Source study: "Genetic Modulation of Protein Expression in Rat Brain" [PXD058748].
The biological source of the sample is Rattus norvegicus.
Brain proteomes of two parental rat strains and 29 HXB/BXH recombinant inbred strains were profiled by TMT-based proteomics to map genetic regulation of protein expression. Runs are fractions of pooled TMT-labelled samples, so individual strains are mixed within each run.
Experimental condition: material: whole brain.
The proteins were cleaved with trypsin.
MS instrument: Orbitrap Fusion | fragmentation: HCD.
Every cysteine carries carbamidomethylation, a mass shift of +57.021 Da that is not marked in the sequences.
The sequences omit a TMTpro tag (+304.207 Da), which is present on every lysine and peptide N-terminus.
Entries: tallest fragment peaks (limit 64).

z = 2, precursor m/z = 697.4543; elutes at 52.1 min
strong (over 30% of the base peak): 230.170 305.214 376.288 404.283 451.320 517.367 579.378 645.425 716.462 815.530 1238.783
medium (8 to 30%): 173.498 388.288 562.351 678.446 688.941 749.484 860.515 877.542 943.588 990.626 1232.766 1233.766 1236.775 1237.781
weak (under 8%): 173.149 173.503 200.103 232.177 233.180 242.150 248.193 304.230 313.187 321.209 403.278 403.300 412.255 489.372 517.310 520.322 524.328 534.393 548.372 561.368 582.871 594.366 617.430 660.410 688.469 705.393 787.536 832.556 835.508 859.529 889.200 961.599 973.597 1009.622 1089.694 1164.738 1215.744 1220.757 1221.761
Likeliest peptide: VLQAVQK
Chance of being right: 0.75
Alternative assignments: nothing close
Annotated peaks:
QA internal: 200.103
LQ internal: 242.150
intact tag: 305.214
LQA internal: 313.187
a1: 376.288
b1: 404.283
LQAV internal: 412.255
y1: 451.320
a2: 489.372
b2: 517.367
y2-H2O: 561.368
y2-NH3: 562.351
y2: 579.378
a3: 617.430
b3: 645.425
y3: 678.446
a4: 688.469
precursor-NH3++: 688.941
b4: 716.462
y4: 749.484
a5: 787.536
b5: 815.530
y5-NH3: 860.515
y5: 877.542
b6: 943.588
y6-NH3: 973.597
y6: 990.626